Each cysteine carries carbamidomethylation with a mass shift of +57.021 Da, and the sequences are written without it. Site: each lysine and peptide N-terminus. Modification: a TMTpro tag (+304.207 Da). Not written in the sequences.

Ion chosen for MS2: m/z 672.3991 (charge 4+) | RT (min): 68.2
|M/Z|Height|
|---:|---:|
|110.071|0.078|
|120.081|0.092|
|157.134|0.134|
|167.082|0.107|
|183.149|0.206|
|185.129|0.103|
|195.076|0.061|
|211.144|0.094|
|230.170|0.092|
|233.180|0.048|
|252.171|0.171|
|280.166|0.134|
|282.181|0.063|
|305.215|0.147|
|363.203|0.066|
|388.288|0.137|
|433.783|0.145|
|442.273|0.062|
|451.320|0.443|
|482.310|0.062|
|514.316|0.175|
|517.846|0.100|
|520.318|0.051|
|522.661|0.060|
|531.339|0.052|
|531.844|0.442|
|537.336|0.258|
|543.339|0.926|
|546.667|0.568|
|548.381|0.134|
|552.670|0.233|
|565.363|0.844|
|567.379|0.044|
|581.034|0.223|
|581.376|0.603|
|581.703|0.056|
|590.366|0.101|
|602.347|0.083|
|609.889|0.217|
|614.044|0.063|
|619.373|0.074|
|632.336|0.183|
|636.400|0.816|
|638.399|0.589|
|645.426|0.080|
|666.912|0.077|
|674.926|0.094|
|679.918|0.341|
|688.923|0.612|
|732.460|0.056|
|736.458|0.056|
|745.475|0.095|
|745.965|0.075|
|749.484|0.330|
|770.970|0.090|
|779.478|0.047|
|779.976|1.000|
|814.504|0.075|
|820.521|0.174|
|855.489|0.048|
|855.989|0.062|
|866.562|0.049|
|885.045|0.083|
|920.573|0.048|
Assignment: KEPVVGGTLS(ph)PLALANK
Confidence: more likely than not, 75%
Lower-ranked matches: KEPVVGGT(ph)LSPLALANK, less likely, 20%
The fragments leave the site open.
Species: Homo sapiens
Observed mass: 2685.567 Da
Fragment assignments, assuming the first: 451.320 (y1) | 565.363 (y2) | 636.400 (y3) | 749.484 (y4) | 820.521 (y5) | 866.562 (b2) | 433.783 (b2(2+)) | 482.310 (b3(2+)) | 531.844 (b4(2+)) | 581.376 (b5(2+)) | 609.889 (b6(2+)) | 638.399 (b7(2+)) | 688.923 (b8(2+)) | 619.373 (y3-NH3) | 732.460 (y4-NH3) | 679.918 (b8-H2O(2+)) | 736.458 (b9-H2O(2+)) | 779.976 (b10-H3PO4(2+)) | 885.045 (b12-H3PO4(2+)) | 157.134 (internal-LA-CO) | 183.149 (internal-PL-CO) | 185.129 (internal-LA) | 211.144 (internal-PL) | 282.181 (internal-PLA) | 305.215 (tag ion)

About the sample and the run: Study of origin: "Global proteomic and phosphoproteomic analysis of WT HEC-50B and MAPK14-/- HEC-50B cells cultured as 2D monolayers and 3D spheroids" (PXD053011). Biological source: Homo sapiens. Sample conditions: strain: HEC-50B; material: cells; time: 12 days culture; extract: phosphopeptides (Fe-NTA enrichment); mixed conditions: wild type and MAPK14 knockout, 2D monolayer and 3D spheroid; fraction: 2. Protease: trypsin. Run on Orbitrap Exploris 480, fragmented with HCD.